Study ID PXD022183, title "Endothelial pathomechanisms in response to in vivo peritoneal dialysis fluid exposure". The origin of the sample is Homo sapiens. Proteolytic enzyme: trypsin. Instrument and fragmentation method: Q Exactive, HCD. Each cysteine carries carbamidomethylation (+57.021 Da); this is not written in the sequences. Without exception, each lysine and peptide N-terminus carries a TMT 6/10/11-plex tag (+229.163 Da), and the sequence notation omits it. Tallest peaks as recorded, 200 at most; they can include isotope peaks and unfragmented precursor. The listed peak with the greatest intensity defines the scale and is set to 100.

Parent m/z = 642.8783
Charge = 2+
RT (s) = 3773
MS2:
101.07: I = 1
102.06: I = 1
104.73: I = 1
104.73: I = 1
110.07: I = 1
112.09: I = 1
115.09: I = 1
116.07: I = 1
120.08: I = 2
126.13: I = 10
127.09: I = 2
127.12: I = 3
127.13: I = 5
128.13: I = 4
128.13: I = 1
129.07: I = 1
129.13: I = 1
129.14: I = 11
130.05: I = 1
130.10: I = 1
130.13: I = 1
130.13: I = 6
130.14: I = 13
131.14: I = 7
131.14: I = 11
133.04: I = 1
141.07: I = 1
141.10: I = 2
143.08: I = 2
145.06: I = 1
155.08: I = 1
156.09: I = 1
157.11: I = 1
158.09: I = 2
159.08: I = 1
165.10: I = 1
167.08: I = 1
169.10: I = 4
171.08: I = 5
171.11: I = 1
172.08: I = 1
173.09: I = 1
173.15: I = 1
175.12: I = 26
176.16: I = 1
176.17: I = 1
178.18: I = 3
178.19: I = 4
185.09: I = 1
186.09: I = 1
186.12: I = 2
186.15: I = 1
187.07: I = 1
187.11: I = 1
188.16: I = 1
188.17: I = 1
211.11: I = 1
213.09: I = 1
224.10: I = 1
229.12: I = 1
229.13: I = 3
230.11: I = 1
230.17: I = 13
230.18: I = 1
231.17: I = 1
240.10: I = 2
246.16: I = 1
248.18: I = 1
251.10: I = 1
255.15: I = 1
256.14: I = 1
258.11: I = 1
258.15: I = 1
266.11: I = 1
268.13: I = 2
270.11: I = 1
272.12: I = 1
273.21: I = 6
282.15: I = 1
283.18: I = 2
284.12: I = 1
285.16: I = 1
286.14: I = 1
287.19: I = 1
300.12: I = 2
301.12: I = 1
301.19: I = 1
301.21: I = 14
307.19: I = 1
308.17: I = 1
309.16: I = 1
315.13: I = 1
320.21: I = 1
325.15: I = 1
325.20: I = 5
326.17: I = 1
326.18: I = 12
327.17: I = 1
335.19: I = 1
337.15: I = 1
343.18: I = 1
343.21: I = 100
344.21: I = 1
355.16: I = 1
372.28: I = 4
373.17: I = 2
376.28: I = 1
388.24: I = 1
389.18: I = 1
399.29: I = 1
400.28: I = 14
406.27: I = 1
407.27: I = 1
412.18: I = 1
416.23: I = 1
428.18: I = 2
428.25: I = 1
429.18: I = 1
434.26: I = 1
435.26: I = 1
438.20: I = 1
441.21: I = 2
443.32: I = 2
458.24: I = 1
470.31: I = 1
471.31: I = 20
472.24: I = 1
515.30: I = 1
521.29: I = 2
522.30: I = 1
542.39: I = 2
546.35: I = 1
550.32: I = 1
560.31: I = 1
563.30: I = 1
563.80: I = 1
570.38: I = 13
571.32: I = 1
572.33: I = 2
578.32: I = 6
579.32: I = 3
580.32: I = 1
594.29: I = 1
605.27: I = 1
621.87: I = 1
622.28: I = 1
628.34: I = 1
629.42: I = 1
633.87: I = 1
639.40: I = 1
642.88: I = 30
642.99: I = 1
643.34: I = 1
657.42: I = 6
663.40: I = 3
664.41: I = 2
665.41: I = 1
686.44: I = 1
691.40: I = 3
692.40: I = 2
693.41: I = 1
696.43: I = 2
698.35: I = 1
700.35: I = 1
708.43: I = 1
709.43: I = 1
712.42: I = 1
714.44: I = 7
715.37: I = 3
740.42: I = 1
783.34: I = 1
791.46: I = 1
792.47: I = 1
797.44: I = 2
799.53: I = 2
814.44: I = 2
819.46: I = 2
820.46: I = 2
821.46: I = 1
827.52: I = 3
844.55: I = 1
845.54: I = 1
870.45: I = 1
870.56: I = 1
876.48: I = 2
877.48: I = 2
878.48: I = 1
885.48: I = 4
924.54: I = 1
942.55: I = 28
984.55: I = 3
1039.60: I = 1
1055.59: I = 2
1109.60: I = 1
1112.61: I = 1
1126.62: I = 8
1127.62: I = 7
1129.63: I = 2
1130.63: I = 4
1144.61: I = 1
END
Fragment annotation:
ion	m/z
y1 +R	175.12
y2 +A	246.16
y3 +P	343.21
y4 +D	458.24
y5 +L	571.32
y6 +G	628.34
y7 +S	715.37
y8 +V	814.44
y9 +A	885.48
y10 +V	984.55
b1 +A	301.21
b2 +V	400.28
b3 +A	471.31
b4 +V	570.38
b5 +S	657.42
b6 +G	714.44
b7 +L	827.52
b8 +D	942.55
b9 +P	1039.60
y1-H2O	157.11
y1-NH3	158.09
y2-NH3	229.13
y3-H2O	325.20
y3-NH3	326.18
y4-NH3	441.21
y7-NH3	698.35
b5-H2O	639.40
b6-H2O	696.43
b8-H2O	924.54
a1	273.21
a2	372.28
a3	443.32
a4	542.39
a5	629.42
a6	686.44
a7	799.53
parent-H2O++	633.87
parent++	642.88
internal-PA-CO	141.10
internal-SG	145.06
internal-PA	169.10
internal-VA	171.11
internal-DP-CO	185.09
internal-VS	187.11
internal-DP	213.09
internal-LD	229.12
internal-AVS	258.15
internal-DPA	284.12
internal-GLD	286.14
internal-SGLD	373.17
imm. R-NH3	112.09
whole tag	230.17
reporter ion	126.13
reporter ion	127.12
reporter ion	127.13
reporter ion	128.13
reporter ion	128.13
reporter ion	129.13
reporter ion	129.14
reporter ion	130.13
reporter ion	130.13
reporter ion	130.14
reporter ion	131.14
reporter ion	131.14
whole tag iso1	231.17
y3 iso1	344.21
Ranking:
- AVAVSGLDPAR (99%)
Modifications: only the fixed ones; Molecular formula: C53[13C]4H98N15[15N]O17; Error: +1.6 ppm; Bonds covered: 10 of 10; Protein match: Tenascin-X (TNXB, P22105); Residues: 3314-3324; Protein's organism: Homo sapiens; Precursor neutral mass: 1283.742 Da